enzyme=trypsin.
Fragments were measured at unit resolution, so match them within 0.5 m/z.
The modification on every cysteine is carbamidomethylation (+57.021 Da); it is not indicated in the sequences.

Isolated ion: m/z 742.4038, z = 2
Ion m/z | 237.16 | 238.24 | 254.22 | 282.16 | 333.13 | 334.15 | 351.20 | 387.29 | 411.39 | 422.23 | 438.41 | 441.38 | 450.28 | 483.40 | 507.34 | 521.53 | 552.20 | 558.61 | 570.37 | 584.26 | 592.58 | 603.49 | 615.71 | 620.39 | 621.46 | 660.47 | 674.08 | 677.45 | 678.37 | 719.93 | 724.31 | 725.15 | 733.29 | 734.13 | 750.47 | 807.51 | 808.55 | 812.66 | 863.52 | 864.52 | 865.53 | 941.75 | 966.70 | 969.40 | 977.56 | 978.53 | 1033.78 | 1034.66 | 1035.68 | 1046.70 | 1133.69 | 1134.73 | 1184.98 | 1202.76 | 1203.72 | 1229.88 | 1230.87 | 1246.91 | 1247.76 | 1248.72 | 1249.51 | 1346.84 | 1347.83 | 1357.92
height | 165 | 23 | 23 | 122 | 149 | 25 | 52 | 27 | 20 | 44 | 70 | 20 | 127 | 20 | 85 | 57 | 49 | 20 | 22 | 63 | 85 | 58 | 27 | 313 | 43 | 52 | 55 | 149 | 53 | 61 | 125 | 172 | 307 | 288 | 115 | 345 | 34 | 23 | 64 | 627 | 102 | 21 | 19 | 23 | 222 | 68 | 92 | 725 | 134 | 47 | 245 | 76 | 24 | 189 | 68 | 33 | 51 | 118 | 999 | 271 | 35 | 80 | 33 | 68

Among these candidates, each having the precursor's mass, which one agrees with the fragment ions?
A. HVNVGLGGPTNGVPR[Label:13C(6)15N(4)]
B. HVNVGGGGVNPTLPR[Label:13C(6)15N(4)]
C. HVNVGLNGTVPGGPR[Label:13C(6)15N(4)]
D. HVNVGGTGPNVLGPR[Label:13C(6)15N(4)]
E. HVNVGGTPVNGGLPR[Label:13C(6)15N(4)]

Option A.

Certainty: confident, 99%
Annotated peaks: 282.16 y2+ +PR[Label:13C(6)15N(4)], 438.41 y4+ +GV, 750.47 y7+ +PTN, 807.51 y8+ +G, 864.52 y9+ +G, 977.56 y10+ +L, 1034.66 y11+ +G, 1133.69 y12+ +V, 1247.76 y13+ +N, 1346.84 y14+ +V, 674.08 y14++, 237.16 b2+ +HV, 351.20 b3+ +N, 450.28 b4+ +V, 507.34 b5+ +G, 620.39 b6+ +L, 677.45 b7+ +G, 1046.70 b11+, 1202.76 b13+ +GV, 333.13 b3-H2O+, 603.49 b6-NH3+, 660.47 b7-NH3+, 422.23 a4+, 733.29 prec-H2O++, 621.46 b6+ isotope, 678.37 b7+ isotope, 808.55 y8+ isotope, 865.53 y9+ isotope, 978.53 y10+ isotope, 1035.68 y11+ isotope, 1134.73 y12+ isotope, 1203.72 b13+ isotope, 1248.72 y13+ isotope, 1347.83 y14+ isotope